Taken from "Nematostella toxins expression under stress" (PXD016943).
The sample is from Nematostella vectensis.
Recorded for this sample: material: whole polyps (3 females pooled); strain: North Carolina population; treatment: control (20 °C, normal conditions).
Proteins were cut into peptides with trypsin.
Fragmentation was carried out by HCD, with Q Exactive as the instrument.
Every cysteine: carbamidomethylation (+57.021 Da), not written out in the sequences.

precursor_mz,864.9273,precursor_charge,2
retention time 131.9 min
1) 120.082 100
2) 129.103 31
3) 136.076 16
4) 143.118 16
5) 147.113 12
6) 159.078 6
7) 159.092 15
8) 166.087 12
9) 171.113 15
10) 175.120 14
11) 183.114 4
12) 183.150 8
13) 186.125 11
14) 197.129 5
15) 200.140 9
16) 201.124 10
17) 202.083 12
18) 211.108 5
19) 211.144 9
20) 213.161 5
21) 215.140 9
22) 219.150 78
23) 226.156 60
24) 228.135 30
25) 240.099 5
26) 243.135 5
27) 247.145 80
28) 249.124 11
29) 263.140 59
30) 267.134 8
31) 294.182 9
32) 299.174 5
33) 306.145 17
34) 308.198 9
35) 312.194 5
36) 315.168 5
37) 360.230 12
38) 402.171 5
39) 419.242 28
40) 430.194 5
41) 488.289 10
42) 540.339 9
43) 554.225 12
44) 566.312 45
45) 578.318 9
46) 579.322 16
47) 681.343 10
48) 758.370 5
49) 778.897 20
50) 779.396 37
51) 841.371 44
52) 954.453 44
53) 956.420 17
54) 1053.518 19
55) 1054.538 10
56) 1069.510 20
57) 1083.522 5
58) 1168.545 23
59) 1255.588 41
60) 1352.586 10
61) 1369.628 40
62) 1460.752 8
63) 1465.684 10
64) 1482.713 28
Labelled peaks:
120.08: F immonium
247.15: b2
219.15: a2
566.31: y4
841.37: y6
954.45: y7
1255.59: y10
1369.63: y11
228.14: int(LN)
1482.71: y12
419.24: y3
1168.55: y9
1053.52: y8
175.12: y1
360.23: b3
202.08: int(NS)
681.34: y5
1465.68: y12-NH3
200.14: int(LN-CO)
758.37: b7-NH3
315.17: int(LNS)
430.19: int(LNSD)
213.16: int(VL)
Possible identities:
1. FVLNSDVICDFPFR (0.99)
Modified residues: only the fixed ones
Monoisotopic mass: 1727.8341 Da
Precursor mass error: +3.4 ppm
Peptide ends: one end was not made by the enzyme